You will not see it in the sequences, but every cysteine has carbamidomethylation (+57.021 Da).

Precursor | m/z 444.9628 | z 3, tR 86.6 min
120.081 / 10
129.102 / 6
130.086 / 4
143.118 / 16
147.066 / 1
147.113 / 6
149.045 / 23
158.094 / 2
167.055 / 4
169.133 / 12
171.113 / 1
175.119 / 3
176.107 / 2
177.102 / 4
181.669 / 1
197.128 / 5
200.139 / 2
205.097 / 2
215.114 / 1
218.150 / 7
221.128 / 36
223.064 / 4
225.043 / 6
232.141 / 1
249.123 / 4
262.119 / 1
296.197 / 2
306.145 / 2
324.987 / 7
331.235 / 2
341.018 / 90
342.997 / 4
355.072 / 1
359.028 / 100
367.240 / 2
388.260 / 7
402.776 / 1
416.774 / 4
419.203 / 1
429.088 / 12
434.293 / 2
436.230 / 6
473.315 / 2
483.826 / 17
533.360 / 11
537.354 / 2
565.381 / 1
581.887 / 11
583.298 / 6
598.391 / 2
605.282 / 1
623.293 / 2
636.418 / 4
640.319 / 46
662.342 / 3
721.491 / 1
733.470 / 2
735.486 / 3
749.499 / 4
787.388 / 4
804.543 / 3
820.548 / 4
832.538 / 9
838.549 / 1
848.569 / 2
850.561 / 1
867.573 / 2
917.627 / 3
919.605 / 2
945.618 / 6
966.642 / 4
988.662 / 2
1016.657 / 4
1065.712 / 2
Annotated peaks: 129.102 y1-H2O, 130.086 y1-NH3, 143.118 a2, 147.113 y1, 171.113 b2, 200.139 y2-H2O, 218.150 y2, 331.235 y3, 388.260 y11^3, 416.774 b8^2, 434.293 y8^2, 483.826 y9^2, 533.360 y10^2, 581.887 y11^2, 598.391 y6, 735.486 b7, 804.543 a8, 832.538 b8, 850.561 y8-NH3, 867.573 y8, 966.642 y9, 1065.712 y10
Proposed sequence: GIPVVLRPAVLAK [high]
Modifications: none; Chemical formula: C63H113N17O14; Precursor error: +1.0 ppm; Bond coverage: 9 of 12; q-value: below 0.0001; From protein: UDP-N-acetylmuramate--L-alanine ligase (murC, P9WJL7); Protein positions: 98-110; Observed mass: 1331.867 Da; Order not fixed by the main ion series: G1-I2, L6-R7, A9-V10
Probable second peptide in the scan: TFGFGFGR (2+, m/z 444.72): 175.119 y1, 232.141 y2, 249.123 b2, 306.145 b3, 436.230 y4, 583.298 y5, 640.319 y6, 787.388 y7

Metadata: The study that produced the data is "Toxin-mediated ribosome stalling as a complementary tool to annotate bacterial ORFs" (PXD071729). The sample was sourced from Mycobacterium tuberculosis H37Rv. Proteolytic enzyme: trypsin. Analysis was carried out on Orbitrap Eclipse.